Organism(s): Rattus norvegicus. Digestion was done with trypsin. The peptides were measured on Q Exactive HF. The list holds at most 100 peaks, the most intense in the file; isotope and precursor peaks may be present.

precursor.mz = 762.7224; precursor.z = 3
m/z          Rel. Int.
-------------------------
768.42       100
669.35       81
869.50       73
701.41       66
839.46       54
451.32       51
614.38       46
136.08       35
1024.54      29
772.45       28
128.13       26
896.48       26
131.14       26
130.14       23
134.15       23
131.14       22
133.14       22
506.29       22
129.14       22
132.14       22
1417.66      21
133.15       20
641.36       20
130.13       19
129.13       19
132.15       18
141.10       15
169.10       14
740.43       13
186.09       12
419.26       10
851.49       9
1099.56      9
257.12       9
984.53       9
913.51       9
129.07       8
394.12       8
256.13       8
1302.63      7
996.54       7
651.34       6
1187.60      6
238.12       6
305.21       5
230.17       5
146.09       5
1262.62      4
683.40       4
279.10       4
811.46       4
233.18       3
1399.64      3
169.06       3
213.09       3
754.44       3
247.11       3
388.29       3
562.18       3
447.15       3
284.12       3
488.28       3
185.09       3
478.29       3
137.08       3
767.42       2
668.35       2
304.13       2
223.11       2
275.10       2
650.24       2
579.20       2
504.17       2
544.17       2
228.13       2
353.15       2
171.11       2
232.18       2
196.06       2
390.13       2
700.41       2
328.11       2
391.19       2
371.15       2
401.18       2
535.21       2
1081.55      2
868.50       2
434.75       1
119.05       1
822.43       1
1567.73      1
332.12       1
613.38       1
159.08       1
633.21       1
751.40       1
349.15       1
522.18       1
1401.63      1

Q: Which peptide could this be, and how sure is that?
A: (tmtpro)-NSYVAGQYDDPASYK(tmtpro) - 99%

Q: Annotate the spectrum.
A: {"128.13": "reporter", "129.07": "AG internal", "129.13": "reporter", "129.14": "reporter", "130.13": "reporter", "130.14": "reporter", "131.14": "reporter", "131.14": "reporter", "132.14": "reporter", "132.15": "reporter", "133.14": "reporter", "133.15": "reporter", "134.15": "reporter", "136.08": "Imm-Y", "137.08": "Imm-Y 13C", "141.10": "PA-CO internal", "159.08": "AS internal", "169.10": "PA internal", "171.11": "VA internal", "185.09": "DP-CO internal", "186.09": "GQ internal", "213.09": "DP internal", "228.13": "VAG internal", "238.12": "PAS-H2O internal", "256.13": "PAS internal", "257.12": "AGQ internal", "279.10": "YD internal", "284.12": "DPA internal", "305.21": "tag ion", "328.11": "DDP internal", "349.15": "GQY internal", "371.15": "DPAS internal", "391.19": "YVAG internal", "394.12": "YDD internal", "419.26": "b1", "451.32": "y1", "478.29": "a2", "488.28": "b2-H2O", "506.29": "b2", "522.18": "QYDD internal", "614.38": "y2", "641.36": "a3", "651.34": "b3-H2O", "669.35": "b3", "683.40": "y3-H2O", "701.41": "y3", "740.43": "a4", "751.40": "b4-NH3", "754.44": "y4-H2O", "768.42": "b4", "772.45": "y4", "811.46": "a5", "822.43": "b5-NH3", "839.46": "b5", "851.49": "y5-H2O", "869.50": "y5", "896.48": "b6", "984.53": "y6", "996.54": "a7", "1024.54": "b7", "1081.55": "y7-H2O", "1099.56": "y7", "1187.60": "b8", "1262.62": "y8", "1302.63": "b9", "1399.64": "b10-H2O", "1417.66": "b10", "1567.73": "b12-H2O"}

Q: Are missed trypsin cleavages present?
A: No missed cleavages.